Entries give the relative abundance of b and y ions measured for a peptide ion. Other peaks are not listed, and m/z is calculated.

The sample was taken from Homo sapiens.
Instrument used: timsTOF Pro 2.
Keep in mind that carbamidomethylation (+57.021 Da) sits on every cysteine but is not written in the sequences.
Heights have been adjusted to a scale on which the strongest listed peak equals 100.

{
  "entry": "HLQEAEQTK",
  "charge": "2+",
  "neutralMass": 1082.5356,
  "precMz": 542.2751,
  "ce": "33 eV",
  "mzs": [251.150, 379.209, 576.299, 579.289, 705.341, 708.331, 833.400, 836.390, 946.484],
  "intensities": [100.0, 80.0, 91.1, 98.9, 23.3, 34.4, 82.2, 22.2, 42.2],
  "ann": ["b2", "b3", "y5", "b5", "y6", "b6", "y7", "b7", "y8"]
}

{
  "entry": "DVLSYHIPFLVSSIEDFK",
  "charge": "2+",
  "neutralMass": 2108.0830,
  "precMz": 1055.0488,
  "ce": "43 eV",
  "mzs": [715.341, 828.425, 1185.630, 1281.672, 1284.699],
  "intensities": [20.6, 28.6, 100.0, 54.0, 58.7],
  "ann": ["b6", "b7", "b10", "y11", "b11"]
}

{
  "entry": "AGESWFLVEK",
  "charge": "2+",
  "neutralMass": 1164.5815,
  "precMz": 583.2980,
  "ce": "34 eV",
  "mzs": [258.108, 276.155, 375.224, 635.376, 678.288, 908.488, 1094.552],
  "intensities": [65.6, 74.0, 100.0, 76.0, 49.0, 27.1, 31.2],
  "ann": ["b3", "y2", "y3", "y5", "b6", "y7", "y9"]
}

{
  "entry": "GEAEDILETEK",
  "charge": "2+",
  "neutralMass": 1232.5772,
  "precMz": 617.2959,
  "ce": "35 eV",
  "mzs": [276.155, 377.203, 387.151, 506.246, 619.330, 728.346, 732.414, 847.441, 976.483, 1047.521],
  "intensities": [100.0, 88.0, 40.2, 47.9, 59.8, 60.7, 78.6, 41.9, 55.6, 95.7],
  "ann": ["y2", "y3", "b4", "y4", "y5", "b7", "y6", "y7", "y8", "y9"]
}

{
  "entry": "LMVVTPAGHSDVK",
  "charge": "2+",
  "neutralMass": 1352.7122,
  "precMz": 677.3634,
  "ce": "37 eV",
  "mzs": [245.132, 246.181, 344.200, 443.269, 448.240, 544.316, 642.321, 713.358, 810.410, 911.458, 993.519, 1010.527, 1108.546, 1109.595],
  "intensities": [87.0, 100.0, 30.8, 37.7, 39.7, 29.4, 56.2, 19.9, 56.8, 13.0, 43.1, 26.0, 41.8, 32.9],
  "ann": ["b2", "y2", "b3", "b4", "y4", "b5", "y6", "y7", "y8", "y9", "b10", "y10", "b11", "y11"]
}

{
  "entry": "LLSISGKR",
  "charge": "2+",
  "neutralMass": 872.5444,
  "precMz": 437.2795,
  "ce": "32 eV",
  "mzs": [227.175, 360.235, 447.267, 560.352, 647.383, 760.468],
  "intensities": [100.0, 41.5, 38.4, 25.8, 87.4, 43.4],
  "ann": ["b2", "y3", "y4", "y5", "y6", "y7"]
}

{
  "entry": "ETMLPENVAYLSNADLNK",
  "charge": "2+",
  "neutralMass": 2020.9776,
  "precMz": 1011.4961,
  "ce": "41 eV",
  "mzs": [362.138, 475.222, 489.267, 761.379, 815.360, 874.463, 914.429, 1037.526, 1108.563, 1207.632, 1261.613, 1547.770],
  "intensities": [85.7, 96.1, 58.4, 100.0, 62.4, 35.1, 26.0, 76.6, 61.0, 62.4, 42.8, 26.0],
  "ann": ["b3", "b4", "y4", "y7", "b7", "y8", "b8", "y9", "y10", "y11", "b11", "y14"]
}

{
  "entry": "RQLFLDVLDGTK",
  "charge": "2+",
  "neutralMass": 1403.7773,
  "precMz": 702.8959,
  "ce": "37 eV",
  "mzs": [248.160, 305.182, 420.209, 533.293, 545.319, 632.361, 747.388, 773.430, 860.472, 872.499, 985.583, 1100.610, 1120.625, 1157.631, 1258.679],
  "intensities": [63.0, 68.9, 100.0, 42.8, 39.5, 37.0, 24.4, 33.6, 56.3, 54.6, 51.3, 39.5, 51.3, 27.7, 16.8],
  "ann": ["y2", "y3", "y4", "y5", "b4", "y6", "y7", "b6", "y8", "b7", "b8", "b9", "y10", "b10", "b11"]
}